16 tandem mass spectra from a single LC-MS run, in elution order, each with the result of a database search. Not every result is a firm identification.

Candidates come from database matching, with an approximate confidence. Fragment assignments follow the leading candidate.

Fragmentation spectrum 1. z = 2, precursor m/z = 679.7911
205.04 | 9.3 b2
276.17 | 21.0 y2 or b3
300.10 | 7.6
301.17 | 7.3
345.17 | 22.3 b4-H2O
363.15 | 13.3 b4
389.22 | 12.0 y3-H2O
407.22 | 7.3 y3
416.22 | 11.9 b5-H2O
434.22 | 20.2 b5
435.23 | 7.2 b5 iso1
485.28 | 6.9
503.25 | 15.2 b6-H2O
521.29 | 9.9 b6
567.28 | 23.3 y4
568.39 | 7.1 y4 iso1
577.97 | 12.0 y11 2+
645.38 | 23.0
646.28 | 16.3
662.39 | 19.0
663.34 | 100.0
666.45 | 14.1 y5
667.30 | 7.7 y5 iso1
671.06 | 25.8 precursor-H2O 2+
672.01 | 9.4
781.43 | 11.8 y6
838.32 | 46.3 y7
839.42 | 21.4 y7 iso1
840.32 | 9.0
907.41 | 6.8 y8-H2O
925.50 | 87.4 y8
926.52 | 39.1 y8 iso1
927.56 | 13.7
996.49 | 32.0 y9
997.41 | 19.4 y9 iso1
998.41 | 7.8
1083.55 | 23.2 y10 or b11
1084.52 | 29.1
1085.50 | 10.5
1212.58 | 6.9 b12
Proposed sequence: FGASASGDVC[Carbamidomethyl]MEK
Reliability: confident, 99%
Precursor mass error: +2.5 ppm
Backbone bonds with an ion: 9 of 12
Observed mass: 1357.568 Da

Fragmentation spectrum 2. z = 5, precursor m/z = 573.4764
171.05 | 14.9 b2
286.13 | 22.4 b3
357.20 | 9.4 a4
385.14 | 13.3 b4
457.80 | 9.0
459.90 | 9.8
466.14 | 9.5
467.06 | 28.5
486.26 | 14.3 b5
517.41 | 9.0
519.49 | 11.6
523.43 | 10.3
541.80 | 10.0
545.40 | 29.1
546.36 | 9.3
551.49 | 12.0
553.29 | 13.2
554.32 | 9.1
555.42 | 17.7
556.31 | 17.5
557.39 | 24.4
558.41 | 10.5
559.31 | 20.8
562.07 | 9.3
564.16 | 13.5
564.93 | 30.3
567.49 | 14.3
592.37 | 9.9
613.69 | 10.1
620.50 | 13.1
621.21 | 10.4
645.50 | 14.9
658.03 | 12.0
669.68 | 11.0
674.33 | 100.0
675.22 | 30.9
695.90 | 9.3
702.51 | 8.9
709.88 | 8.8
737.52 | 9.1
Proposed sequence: GIDVTGVSHVVNHEC[Carbamidomethyl]PDDEKTYVHR
Reliability: fairly confident, 90%
Precursor mass error: +3.5 ppm
Backbone bonds with an ion: 4 of 24
Protein: RNA helicase (H641_02252, U1FE28)
Protein's organism: Cutibacterium granulosum
Observed mass: 2862.346 Da

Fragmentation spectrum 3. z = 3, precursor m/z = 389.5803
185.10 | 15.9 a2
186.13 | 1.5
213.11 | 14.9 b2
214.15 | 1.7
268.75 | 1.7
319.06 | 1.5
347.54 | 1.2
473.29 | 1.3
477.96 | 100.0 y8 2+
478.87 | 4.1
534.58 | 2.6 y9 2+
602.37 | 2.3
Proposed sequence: VLPQLAELRK
Reliability: tentative, 60%
Observed mass: 1165.719 Da

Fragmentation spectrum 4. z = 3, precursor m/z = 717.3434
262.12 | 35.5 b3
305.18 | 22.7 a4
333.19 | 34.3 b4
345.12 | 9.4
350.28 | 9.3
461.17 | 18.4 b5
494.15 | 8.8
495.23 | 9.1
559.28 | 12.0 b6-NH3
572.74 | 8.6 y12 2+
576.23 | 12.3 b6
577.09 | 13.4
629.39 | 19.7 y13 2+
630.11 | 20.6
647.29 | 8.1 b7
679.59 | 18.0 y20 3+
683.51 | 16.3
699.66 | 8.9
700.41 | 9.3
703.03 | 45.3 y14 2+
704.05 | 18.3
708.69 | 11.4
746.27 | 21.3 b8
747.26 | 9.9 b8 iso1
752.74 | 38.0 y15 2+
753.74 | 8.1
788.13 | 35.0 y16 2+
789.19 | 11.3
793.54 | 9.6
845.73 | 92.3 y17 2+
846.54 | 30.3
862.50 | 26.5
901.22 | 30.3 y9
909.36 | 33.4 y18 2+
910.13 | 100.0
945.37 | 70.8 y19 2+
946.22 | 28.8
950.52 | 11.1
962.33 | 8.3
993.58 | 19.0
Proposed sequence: GGFAQDAVFLDGASMGSGAHVR
Reliability: fairly confident, 90%
Precursor mass error: +3.4 ppm
Backbone bonds with an ion: 10 of 21
Observed mass: 2149.008 Da

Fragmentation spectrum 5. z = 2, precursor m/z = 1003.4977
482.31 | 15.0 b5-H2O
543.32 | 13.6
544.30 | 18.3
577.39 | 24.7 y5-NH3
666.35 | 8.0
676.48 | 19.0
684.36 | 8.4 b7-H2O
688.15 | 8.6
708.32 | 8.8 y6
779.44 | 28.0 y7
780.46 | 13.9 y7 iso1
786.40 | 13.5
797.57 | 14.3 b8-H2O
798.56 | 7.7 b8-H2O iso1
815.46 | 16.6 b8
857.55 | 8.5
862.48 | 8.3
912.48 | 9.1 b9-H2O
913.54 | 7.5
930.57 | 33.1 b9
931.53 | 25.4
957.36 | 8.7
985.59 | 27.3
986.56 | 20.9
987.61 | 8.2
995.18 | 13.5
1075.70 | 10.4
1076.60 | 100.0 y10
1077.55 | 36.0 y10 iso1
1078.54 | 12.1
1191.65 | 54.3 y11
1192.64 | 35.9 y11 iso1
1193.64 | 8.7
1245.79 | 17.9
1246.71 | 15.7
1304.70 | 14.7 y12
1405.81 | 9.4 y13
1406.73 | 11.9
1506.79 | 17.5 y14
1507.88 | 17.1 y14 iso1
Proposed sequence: ELTGVTTLDPSLANTASC[Carbamidomethyl]R
Reliability: fairly confident, 90%
Precursor mass error: +1.1 ppm
Backbone bonds with an ion: 7 of 18
Protein: Citrate synthase (gltA, U1EUP5)
Protein's organism: Cutibacterium granulosum
Observed mass: 2004.981 Da

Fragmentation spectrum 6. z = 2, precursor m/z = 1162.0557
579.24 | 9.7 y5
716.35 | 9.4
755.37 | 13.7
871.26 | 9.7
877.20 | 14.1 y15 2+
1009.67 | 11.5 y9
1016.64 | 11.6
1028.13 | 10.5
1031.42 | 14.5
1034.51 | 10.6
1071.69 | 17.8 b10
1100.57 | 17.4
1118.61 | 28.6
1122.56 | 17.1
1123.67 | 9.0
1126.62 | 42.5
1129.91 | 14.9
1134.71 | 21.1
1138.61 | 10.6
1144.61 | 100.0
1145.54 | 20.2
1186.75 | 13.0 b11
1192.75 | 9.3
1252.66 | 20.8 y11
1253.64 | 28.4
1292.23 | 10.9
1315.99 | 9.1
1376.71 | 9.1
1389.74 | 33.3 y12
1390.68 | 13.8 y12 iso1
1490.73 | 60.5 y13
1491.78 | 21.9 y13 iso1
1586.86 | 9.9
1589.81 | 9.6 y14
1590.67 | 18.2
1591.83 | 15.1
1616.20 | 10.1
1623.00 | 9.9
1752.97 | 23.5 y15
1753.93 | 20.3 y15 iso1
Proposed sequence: LGVTTVYVTHDQVEAMTMGDR
Reliability: fairly confident, 90%
Precursor mass error: -0.7 ppm
Backbone bonds with an ion: 8 of 20
Observed mass: 2322.097 Da

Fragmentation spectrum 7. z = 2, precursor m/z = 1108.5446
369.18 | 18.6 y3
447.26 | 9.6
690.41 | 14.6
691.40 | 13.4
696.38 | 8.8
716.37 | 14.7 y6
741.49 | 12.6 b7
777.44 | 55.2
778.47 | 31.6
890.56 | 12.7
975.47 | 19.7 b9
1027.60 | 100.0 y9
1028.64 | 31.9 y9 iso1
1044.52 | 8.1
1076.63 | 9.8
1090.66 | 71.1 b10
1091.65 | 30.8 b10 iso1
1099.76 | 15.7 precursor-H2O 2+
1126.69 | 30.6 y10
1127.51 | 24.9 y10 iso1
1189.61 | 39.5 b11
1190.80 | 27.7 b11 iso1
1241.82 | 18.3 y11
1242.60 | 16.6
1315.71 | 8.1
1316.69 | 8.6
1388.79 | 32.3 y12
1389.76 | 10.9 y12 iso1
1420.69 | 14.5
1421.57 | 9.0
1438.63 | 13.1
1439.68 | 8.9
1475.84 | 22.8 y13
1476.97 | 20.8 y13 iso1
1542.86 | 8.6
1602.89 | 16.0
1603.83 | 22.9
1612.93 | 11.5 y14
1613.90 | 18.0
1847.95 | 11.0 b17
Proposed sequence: LQAYGAHSFDVPTISMEPPR
Reliability: fairly confident, 90%
Precursor mass error: +0.7 ppm
Backbone bonds with an ion: 8 of 19
Observed mass: 2215.075 Da

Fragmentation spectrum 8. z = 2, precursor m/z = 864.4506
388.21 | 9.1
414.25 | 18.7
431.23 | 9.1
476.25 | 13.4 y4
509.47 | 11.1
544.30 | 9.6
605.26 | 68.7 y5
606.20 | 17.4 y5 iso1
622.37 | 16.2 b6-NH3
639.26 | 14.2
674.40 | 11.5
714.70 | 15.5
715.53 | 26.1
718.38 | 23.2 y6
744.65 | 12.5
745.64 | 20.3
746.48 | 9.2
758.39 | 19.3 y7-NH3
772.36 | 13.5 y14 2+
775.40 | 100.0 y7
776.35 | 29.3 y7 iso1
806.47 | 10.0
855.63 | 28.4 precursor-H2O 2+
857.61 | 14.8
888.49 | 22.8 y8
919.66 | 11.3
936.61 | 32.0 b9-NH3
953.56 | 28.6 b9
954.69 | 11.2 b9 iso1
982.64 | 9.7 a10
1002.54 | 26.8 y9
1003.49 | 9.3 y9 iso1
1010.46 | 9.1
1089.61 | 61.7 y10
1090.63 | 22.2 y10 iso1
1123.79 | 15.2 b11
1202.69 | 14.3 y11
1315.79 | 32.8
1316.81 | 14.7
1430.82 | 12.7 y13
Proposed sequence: ALLNNLSNLGIEDDAR
Reliability: confident, 99%
Precursor mass error: +1.0 ppm
Backbone bonds with an ion: 10 of 15
Observed mass: 1726.887 Da

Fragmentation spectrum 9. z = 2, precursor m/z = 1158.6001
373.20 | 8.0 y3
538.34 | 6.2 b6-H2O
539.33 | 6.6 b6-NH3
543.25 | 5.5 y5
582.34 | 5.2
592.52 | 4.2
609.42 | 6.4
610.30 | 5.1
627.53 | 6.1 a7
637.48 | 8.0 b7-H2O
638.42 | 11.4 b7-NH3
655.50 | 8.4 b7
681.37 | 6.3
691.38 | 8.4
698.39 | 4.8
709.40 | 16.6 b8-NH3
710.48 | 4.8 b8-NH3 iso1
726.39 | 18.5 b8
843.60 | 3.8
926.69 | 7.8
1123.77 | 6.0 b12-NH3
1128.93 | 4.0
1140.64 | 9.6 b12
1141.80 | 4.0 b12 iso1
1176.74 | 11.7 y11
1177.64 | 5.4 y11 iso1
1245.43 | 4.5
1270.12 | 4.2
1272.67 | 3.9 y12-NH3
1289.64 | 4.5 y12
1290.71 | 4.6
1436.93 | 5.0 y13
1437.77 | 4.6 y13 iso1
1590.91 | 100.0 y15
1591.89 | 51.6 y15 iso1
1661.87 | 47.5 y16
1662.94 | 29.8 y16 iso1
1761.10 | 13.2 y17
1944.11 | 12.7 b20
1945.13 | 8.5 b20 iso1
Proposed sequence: GVTANLVAPGFINTDMTAGLPEK
Reliability: fairly confident, 90%
Precursor mass error: +1.1 ppm
Backbone bonds with an ion: 8 of 22
Protein: 3-oxoacyl-ACP reductase (H641_00312, U1GK52)
Protein's organism: Cutibacterium granulosum
Observed mass: 2315.186 Da

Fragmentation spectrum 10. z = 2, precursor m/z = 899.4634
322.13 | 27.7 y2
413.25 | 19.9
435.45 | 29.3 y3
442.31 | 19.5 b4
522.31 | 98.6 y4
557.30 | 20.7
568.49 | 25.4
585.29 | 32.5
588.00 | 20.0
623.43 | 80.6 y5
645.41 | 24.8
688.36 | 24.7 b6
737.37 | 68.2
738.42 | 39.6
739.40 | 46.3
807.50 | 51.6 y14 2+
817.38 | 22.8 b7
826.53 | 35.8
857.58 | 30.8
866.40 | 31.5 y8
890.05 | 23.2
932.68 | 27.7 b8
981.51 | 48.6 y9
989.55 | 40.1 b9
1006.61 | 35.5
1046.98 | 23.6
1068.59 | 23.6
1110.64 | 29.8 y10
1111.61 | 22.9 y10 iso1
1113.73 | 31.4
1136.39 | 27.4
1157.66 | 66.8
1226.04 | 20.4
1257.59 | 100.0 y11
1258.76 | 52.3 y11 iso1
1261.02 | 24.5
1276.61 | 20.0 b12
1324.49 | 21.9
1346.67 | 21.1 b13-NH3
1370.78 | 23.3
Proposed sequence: AIQEVFEDGSVTSLFR
Reliability: fairly confident, 90%
Precursor mass error: +9.9 ppm
Backbone bonds with an ion: 11 of 15
Protein: Ribose-phosphate pyrophosphokinase (prs, U1F756)
Protein's organism: Cutibacterium granulosum
Observed mass: 1796.912 Da

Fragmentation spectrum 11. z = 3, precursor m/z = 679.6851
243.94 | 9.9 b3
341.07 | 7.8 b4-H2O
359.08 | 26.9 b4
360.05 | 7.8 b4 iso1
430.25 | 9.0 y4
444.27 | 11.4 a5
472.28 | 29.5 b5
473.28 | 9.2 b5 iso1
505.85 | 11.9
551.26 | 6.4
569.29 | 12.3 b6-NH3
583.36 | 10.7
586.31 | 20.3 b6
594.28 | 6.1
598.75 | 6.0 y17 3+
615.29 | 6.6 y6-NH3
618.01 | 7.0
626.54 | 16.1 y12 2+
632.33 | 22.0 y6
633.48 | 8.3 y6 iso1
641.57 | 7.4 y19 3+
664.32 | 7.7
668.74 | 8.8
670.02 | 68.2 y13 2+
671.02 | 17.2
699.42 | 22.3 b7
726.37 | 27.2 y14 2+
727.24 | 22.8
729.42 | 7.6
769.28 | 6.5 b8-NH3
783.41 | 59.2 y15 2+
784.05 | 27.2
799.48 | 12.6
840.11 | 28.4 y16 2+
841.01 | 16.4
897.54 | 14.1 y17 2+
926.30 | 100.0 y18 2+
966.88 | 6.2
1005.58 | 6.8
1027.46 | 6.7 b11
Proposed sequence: DAGDLNISGLAHQISDLAAR
Reliability: confident, 99%
Precursor mass error: +2.3 ppm
Backbone bonds with an ion: 11 of 19
Observed mass: 2036.033 Da

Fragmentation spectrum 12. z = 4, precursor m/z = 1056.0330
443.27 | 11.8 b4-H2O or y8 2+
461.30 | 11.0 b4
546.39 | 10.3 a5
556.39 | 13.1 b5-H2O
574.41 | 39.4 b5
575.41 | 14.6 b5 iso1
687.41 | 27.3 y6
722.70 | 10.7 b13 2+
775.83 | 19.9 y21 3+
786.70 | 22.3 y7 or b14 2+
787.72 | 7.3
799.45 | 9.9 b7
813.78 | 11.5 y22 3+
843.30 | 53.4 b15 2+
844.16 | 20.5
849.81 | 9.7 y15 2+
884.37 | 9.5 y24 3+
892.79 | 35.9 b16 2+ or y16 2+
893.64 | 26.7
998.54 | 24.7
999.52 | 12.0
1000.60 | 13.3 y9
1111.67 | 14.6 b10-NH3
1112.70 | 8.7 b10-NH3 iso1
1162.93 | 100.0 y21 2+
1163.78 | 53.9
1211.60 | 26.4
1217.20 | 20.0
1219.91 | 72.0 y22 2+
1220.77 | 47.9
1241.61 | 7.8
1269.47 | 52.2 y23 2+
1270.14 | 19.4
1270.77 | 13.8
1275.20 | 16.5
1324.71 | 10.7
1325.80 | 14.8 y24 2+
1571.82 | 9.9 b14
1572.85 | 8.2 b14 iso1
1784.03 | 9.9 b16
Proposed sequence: LLSFLPQNNTEDAQIVNPNNDVSPDESLRDVVPLDTNK
Reliability: fairly confident, 90%
Precursor mass error: +3.7 ppm
Backbone bonds with an ion: 11 of 37
Protein: Methylmalonyl-CoA carboxyltransferase (H641_04588, U1EZ43)
Protein's organism: Cutibacterium granulosum
Observed mass: 4220.103 Da

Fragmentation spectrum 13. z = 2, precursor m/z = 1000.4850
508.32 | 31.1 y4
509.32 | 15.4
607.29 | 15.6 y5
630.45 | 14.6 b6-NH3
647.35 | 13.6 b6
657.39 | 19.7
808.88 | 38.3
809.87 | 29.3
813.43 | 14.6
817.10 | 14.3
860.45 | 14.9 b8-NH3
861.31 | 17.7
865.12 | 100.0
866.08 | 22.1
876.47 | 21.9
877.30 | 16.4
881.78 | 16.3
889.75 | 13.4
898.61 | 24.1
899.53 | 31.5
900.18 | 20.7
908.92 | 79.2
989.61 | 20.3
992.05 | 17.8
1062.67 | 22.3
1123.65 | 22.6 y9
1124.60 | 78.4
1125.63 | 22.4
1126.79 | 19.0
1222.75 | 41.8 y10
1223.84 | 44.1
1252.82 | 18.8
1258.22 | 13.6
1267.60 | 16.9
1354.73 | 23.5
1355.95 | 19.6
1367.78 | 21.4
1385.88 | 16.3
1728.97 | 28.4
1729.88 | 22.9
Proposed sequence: NASPNYMVQDLC[Carbamidomethyl]VFLTK
Reliability: fairly confident, 90%
Precursor mass error: +0.6 ppm
Backbone bonds with an ion: 5 of 16
Observed mass: 1998.955 Da

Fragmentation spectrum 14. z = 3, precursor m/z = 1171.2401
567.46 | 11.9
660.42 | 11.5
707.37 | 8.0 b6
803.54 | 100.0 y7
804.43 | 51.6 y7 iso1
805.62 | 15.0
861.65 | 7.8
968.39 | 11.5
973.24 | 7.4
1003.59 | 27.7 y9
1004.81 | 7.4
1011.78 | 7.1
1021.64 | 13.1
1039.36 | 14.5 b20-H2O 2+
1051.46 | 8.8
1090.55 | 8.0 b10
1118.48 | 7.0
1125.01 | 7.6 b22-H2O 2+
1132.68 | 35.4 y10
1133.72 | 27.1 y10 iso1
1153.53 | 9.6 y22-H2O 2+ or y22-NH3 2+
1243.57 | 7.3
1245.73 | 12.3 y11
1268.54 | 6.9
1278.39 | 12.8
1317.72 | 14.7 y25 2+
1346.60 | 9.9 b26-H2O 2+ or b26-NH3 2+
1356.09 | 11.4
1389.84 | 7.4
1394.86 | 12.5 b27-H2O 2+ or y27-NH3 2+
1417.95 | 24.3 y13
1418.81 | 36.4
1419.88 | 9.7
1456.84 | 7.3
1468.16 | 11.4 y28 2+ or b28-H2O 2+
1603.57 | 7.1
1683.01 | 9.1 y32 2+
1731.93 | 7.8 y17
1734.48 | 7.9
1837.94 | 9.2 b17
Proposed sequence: M[Oxidation]LAMDEGNPDVVIHEIGGTVGDIESLPFLEAAR
Reliability: tentative, 55%
Also possible: MLAM[Oxidation]DEGNPDVVIHEIGGTVGDIESLPFLEAAR - doubtful, 35%
Protein: CTP synthase (pyrG, U1GHT5)
Protein's organism: Cutibacterium granulosum
Observed mass: 3510.698 Da

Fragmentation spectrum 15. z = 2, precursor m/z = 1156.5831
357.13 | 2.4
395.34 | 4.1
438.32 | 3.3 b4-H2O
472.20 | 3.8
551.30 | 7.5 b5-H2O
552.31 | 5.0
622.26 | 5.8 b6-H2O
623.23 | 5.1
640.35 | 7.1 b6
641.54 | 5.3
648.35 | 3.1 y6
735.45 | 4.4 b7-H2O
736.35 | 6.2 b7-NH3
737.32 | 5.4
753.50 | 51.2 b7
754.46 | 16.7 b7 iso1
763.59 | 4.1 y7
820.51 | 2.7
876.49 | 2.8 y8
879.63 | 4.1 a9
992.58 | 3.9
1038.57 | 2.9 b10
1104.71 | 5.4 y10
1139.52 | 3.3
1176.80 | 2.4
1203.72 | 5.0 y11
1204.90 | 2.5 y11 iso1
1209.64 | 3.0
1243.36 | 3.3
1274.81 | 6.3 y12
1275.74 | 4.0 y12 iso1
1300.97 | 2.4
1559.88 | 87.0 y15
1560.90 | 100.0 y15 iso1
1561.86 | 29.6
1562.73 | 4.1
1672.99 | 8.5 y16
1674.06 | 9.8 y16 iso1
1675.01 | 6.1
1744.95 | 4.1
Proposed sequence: ENDPLAIPGMAVDLLDETTAAR
Reliability: fairly confident, 90%
Precursor mass error: +6.5 ppm
Backbone bonds with an ion: 8 of 21
Protein: TIGR03085 family protein (H641_01783, U1FEH4)
Protein's organism: Cutibacterium granulosum
Observed mass: 2311.152 Da

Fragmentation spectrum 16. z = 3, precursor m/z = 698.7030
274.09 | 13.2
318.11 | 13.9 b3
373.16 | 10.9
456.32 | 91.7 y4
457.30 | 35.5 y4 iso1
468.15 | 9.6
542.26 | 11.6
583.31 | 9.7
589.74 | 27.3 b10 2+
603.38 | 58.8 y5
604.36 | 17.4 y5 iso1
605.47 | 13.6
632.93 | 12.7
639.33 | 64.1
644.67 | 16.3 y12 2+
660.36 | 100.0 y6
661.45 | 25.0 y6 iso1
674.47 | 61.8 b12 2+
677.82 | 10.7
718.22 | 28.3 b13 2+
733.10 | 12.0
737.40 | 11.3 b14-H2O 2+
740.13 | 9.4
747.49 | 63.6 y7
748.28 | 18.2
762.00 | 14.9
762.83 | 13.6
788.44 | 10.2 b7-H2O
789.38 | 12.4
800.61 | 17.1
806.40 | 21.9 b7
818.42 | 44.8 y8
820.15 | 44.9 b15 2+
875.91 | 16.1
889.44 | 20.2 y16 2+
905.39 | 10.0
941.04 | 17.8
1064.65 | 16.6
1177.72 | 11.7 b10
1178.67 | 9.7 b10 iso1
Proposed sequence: FGLPEYVEEIVASGFPAIR
Reliability: confident, 99%
Precursor mass error: +1.8 ppm
Backbone bonds with an ion: 8 of 18
Observed mass: 2093.087 Da

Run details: Sample origin: Cutibacterium granulosum DSM 20700. The proteins had been digested by trypsin. These are CID spectra acquired on Orbitrap Fusion Lumos. Fragment tolerance: 0.5 m/z.